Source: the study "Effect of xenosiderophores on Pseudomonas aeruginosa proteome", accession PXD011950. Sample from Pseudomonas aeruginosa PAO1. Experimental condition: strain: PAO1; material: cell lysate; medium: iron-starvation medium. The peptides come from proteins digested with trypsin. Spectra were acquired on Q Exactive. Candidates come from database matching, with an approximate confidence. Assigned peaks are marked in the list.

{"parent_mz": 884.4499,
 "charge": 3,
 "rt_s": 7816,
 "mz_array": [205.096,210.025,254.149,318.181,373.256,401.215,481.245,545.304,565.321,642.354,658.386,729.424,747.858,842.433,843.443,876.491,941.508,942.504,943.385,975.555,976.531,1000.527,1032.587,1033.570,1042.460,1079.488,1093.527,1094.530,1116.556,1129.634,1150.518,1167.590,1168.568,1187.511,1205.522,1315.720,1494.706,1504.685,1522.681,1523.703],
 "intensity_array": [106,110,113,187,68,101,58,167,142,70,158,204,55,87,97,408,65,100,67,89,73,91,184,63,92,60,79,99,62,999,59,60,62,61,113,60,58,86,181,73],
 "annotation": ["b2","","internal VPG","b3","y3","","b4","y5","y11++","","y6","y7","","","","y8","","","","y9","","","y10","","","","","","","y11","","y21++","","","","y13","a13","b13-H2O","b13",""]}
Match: GFIYVDDHC(cam)KTSVPGVFAIGDVVR, 0.99
Molecular formula: C120H183N31O35S
Precursor error: +2.5 ppm
Matched intensity: 66%
Bond coverage: 12 of 23
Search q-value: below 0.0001
Organism: Pseudomonas aeruginosa
Precursor neutral mass: 2650.328 Da
Order not fixed by the main ion series: G1-F2, V5-T11, S12-V13, G20-D21, V22-R24
Another precursor seems to contribute: SLEAQAHQDLPFEQLVEALQPER/3 at m/z 883.45, with 401.215 is y3 | 642.354 is y5 | 842.433 is y7 | 941.508 is y8 | 1093.527 is b10